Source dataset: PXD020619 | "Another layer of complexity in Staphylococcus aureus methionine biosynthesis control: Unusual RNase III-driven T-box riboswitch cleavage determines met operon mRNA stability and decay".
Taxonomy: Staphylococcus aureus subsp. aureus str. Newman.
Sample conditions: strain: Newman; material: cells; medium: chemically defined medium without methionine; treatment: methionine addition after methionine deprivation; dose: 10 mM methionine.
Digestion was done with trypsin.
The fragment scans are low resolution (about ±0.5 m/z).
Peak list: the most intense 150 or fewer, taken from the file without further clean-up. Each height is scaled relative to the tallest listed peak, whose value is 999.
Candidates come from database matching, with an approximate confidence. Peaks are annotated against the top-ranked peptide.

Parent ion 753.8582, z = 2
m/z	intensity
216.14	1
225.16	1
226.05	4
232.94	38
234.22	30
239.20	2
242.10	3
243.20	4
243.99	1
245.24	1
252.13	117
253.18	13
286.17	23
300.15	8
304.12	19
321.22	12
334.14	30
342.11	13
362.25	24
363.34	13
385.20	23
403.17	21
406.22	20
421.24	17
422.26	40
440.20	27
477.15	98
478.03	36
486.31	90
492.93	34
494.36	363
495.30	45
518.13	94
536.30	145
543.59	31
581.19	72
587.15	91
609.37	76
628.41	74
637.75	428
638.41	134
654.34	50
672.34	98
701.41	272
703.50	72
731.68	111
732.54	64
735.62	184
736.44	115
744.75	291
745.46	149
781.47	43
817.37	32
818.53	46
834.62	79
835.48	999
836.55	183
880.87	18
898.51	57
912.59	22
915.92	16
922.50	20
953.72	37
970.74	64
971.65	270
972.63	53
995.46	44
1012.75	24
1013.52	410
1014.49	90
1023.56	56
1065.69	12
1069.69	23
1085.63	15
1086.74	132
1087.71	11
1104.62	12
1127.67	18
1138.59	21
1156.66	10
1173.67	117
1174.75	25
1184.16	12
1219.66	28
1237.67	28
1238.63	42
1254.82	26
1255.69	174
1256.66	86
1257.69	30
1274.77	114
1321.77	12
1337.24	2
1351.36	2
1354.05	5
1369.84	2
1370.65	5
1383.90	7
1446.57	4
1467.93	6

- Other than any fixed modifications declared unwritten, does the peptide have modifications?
  Yes. To be listed: a heavy SILAC label on K6 and a heavy SILAC label on K13.

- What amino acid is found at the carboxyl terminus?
  Lysine (K)

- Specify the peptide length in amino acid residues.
  The peptide is 13 residues long.

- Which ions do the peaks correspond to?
  252.13,y2
494.36,y4
609.37,y5
835.48,y7
971.65,y8
486.31,y8++
1086.74,y9
1173.67,y10
1274.77,y11
637.75,y11++
703.50,y12++
334.14,b3
536.30,b5
672.34,b6
898.51,b8
1013.52,b9
1255.69,b11
234.22,y2-H2O
362.25,y3-H2O
818.53,y7-NH3
953.72,y8-H2O
1069.69,y9-NH3
403.17,b4-H2O
654.34,b6-H2O
995.46,b9-H2O
1237.67,b11-H2O
1238.63,b11-NH3
744.75,precursor-H2O++
495.30,y4 isotope
836.55,y7 isotope
972.63,y8 isotope
1014.49,b9 isotope
1087.71,y9 isotope
1174.75,y10 isotope

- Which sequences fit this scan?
  TMTSDK[Label:13C(6)15N(2)]PEDNQPK[Label:13C(6)15N(2)]
P(correct): 0.99